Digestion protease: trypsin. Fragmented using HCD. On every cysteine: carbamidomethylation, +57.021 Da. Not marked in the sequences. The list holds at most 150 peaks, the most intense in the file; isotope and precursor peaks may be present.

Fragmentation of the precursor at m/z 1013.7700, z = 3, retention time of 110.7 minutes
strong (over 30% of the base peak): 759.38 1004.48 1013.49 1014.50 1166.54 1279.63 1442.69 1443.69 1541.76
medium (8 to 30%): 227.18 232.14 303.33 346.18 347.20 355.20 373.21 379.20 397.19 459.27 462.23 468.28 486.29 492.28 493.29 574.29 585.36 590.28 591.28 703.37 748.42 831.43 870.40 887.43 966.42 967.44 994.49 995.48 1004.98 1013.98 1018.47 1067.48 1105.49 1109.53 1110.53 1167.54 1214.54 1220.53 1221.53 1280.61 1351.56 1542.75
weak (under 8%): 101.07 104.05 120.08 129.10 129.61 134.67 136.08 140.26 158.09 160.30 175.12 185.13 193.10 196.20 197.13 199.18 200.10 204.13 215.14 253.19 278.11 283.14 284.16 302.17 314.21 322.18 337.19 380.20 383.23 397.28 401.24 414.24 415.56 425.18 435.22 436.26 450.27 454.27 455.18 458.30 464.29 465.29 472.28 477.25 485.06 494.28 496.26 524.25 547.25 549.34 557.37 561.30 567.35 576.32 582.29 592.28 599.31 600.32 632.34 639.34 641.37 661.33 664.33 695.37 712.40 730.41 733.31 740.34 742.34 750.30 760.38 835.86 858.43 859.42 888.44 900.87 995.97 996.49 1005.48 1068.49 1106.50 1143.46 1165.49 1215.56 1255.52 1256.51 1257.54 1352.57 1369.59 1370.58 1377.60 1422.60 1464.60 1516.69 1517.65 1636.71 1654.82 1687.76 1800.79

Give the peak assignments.
175.12 -> y1 +R, 232.14 -> y2 +G, 346.18 -> y3 +N, 459.27 -> y4 +L, 574.29 -> y5 +D, 759.38 -> y7 +GQ, 887.43 -> y8 +Q, 1018.47 -> y9 +M, 1105.49 -> y10 +S, 1220.53 -> y11 +D, 1351.56 -> y12 +M, 1422.60 -> y13 +A, 278.11 -> b3 +GYG, 425.18 -> b4 +F, 524.25 -> b5 +V, 158.09 -> y1-17, 742.34 -> y7-17, 870.40 -> y8-17, 435.22 -> y8-18^2, 740.34 -> b7-18, 193.10 -> a2, 397.19 -> a4, 496.26 -> a5, 101.07 -> Q immonium, 104.05 -> M immonium, 120.08 -> F immonium, 136.08 -> Y immonium, 760.38 -> y7 M+1, 888.44 -> y8 M+1, 1106.50 -> y10 M+1, 1221.53 -> y11 M+1, 1352.57 -> y12 M+1

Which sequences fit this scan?
GYGFVSFTSQDDAQNAMDSMQGQDLNGR (99%)

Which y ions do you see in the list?
y1, y2, y3, y4, y5, y7, y8, y9, y10, y11, y12 and y13.

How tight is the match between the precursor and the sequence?
The calculated m/z comes out at 1013.7663, for an error of +3.7 ppm.

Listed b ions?
b3, b4 and b5.

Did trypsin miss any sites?
Count: 0.